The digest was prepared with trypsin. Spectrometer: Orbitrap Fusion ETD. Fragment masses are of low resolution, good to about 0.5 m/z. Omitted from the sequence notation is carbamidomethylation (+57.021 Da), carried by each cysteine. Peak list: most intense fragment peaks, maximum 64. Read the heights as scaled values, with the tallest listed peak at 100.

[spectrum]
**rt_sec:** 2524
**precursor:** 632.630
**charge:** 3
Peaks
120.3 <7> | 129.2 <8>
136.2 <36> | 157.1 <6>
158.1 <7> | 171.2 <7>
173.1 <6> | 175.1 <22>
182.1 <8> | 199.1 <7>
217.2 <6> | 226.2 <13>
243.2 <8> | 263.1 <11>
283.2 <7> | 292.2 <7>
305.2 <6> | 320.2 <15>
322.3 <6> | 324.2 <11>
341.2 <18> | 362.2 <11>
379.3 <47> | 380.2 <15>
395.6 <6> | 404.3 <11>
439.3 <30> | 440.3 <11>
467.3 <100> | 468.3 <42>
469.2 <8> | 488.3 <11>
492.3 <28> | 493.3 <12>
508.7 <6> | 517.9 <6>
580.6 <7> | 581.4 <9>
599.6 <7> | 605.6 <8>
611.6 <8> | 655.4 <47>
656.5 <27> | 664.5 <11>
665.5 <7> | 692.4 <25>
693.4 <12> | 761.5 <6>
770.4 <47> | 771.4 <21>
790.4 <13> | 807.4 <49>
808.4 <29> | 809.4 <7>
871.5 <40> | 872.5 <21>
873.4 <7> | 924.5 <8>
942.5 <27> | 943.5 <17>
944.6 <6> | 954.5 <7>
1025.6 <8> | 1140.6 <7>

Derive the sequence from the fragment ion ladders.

With m/z 632.630 and charge 3+, the precursor has a neutral mass of 1894.868 Da.

The y series goes from the C-terminus, and its starting value is water plus a proton (19.018):
y1 175.1: +156.1 = R
y2 322.3: +147.2 = F
y3 379.3: +57.0 = G
y4 492.3: +113.0 = L/I
y5 655.4: +163.1 = Y
y6 770.4: +115.0 = D
y7 871.5: +101.1 = T
y8 942.5: +71.0 = A
Whole peptide (MH+) minus the last y ion: 953.4 = a stretch that the mass alone does not identify

Stepping through the b ions from the N-terminus, beginning from a proton (1.007):
b2 320.2: +319.2 = maybe R + Y; order not shown
b3 467.3: +147.1 = F
b5 692.4: +225.1 = maybe K/Q + P; order not shown
b6 807.4: +115.0 = D
b7 954.5: +147.1 = a mass that would fit F, or M(+15.99)
b8 1025.6: +71.1 = A

Result: [319.2 Da]F[225.1 Da]D[147.1 Da]ATDYLGFR, incomplete where a mass is shown. Mass does not tell L from I, so L stands for either.

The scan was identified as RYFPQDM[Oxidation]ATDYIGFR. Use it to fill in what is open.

RY weighs 319.164, for the gap of 319.2.
PQ weighs 225.111, for the gap of 225.1.
M[Oxidation] weighs 147.035, for the gap of 147.1.
Its calculated mass is 1894.867 Da, and the precursor gives 1894.868.

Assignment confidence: 0.99
Explained peaks:
175.1: y1
322.3: y2
379.3: y3
492.3: y4
655.4: y5
770.4: y6
871.5: y7
942.5: y8
320.2: b2
467.3: b3
692.4: b5
807.4: b6
404.3: b6^2+
954.5: b7
1025.6: b8
157.1: y1-18
158.1: y1-17
305.2: y2-17
362.2: y3-17
924.5: y8-18
790.4: b6-17
129.2: a1
292.2: a2
439.3: a3
136.2: imm(Y)
380.2: y3 iso1
468.3: b3 iso1
493.3: y4 iso1
656.5: y5 iso1
693.4: b5 iso1
771.4: y6 iso1
808.4: b6 iso1
872.5: y7 iso1
943.5: y8 iso1